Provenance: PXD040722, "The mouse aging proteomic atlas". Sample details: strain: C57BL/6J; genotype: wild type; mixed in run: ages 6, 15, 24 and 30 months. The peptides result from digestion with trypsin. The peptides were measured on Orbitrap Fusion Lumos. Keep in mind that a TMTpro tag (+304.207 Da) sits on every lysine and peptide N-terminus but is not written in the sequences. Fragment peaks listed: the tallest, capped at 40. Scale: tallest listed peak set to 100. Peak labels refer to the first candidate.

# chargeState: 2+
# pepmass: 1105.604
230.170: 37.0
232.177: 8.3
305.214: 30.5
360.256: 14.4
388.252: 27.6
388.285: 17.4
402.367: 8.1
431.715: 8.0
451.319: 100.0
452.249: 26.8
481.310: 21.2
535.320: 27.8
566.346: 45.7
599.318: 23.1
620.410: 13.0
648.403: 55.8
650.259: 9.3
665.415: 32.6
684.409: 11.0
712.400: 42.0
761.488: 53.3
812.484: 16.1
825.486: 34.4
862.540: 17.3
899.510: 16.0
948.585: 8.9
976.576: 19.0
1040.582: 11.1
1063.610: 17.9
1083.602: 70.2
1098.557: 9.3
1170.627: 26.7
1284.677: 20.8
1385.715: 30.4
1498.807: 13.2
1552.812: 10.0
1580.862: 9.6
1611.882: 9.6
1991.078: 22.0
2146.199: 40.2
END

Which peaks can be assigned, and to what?
305.21 intact tag, 451.32 y1, 452.25 b1, 535.32 b2-CH4SO, 566.35 y2, 599.32 b2, 648.40 b3-CH4SO, 665.42 y3, 684.41 a3, 712.40 b3, 761.49 b4-CH4SO, 812.48 y4, 825.49 b4, 862.54 b5-CH4SO, 899.51 y5, 976.58 b6-CH4SO, 1040.58 b6, 1063.61 b7-CH4SO, 1083.60 y7, 1170.63 y8, 1284.68 y9, 1385.72 y10, 1498.81 y11, 1580.86 b12-CH4SO, 1611.88 y12

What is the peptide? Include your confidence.
M[Oxidation]FLITNSPSSFVDK
Posterior probability: 99%

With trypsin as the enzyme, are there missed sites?
Zero missed sites.

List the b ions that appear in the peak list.
b1, b2, b3, b4 and b6.

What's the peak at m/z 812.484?
That peak, m/z 812.484, is y4: the last 4 residues (FVDK), charge 1+.

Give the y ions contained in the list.
y1, y2, y3, y4, y5, y7, y8, y9, y10, y11 and y12.